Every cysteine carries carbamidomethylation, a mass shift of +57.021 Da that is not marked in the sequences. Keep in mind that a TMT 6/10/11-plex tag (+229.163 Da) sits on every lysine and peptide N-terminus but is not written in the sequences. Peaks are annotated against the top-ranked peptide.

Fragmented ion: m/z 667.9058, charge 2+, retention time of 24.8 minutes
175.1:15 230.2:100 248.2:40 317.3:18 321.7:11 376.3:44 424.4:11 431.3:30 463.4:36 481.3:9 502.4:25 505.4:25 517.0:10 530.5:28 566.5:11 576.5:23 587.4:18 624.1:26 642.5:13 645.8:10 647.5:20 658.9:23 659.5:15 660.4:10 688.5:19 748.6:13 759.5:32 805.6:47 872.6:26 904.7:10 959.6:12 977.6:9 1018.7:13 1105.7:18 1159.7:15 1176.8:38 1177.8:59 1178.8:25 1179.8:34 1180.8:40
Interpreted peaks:
376.3,y1
463.4,y2
576.5,y3
647.5,y4
748.6,y5
805.6,y6
904.7,y7
1018.7,y8
317.3,b1
431.3,b2
530.5,b3
587.4,b4
688.5,b5
759.5,b6
872.6,b7
959.6,b8
502.4,a3
658.9,prec-H2O++
Peptide: SNVGTAISK [near certain]
Monoisotopic mass: 1333.7971 Da; Mass error: -0.0 ppm; Backbone bonds with an ion: 8 of 8; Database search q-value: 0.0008; Protein match: Tumor protein D53 (TPD52L1, Q16890); Taxon: Homo sapiens; Precursor neutral mass: 1333.797 Da; Residues whose order the peaks leave open: none

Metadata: The sample was obtained from Homo sapiens. Protein cleavage by trypsin. Acquisition details: instrument Orbitrap Fusion, fragmentation HCD. Fragment tolerance: 0.5 m/z.